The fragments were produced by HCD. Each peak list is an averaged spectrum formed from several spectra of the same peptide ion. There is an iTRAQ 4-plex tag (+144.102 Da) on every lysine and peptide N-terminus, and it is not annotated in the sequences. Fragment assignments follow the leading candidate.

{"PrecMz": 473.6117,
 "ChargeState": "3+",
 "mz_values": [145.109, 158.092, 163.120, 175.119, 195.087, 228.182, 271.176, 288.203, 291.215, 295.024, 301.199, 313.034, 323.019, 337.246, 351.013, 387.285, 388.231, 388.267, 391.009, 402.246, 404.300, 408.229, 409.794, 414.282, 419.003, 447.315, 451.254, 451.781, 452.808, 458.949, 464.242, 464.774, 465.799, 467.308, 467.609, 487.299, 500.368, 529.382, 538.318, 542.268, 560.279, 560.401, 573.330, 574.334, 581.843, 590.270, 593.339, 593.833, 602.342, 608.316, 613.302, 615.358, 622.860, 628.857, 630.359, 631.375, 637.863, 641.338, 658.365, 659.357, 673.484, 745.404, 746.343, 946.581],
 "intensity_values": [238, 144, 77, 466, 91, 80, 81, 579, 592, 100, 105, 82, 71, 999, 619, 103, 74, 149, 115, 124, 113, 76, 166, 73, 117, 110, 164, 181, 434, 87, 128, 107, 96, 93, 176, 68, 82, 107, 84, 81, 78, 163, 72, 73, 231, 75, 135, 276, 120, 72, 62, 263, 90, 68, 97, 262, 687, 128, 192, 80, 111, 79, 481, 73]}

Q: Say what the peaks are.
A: 145.109 -> whole tag, 158.092 -> y1-NH3, 175.119 -> y1, 337.246 -> y4(2+), 447.315 -> y2, 467.609 -> precursor-H2O(3+), 538.318 -> y8(2+), 542.268 -> b4-H2O, 560.279 -> b4, 560.401 -> y3, 593.339 -> y9-H2O(2+), 593.833 -> y9-NH3(2+), 602.342 -> y9(2+), 613.302 -> b5-H2O, 622.860 -> b9(2+), 673.484 -> y4, 746.343 -> b6, 946.581 -> y7

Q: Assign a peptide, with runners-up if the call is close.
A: AQESADILKR (99%)

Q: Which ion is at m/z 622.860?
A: It is b9(2+) at m/z 622.860: the first 9 residues (AQESADILK), charge 2+.

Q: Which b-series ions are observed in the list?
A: b4, b6 and b9.

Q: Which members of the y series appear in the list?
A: y1, y2, y3, y4, y7, y8 and y9.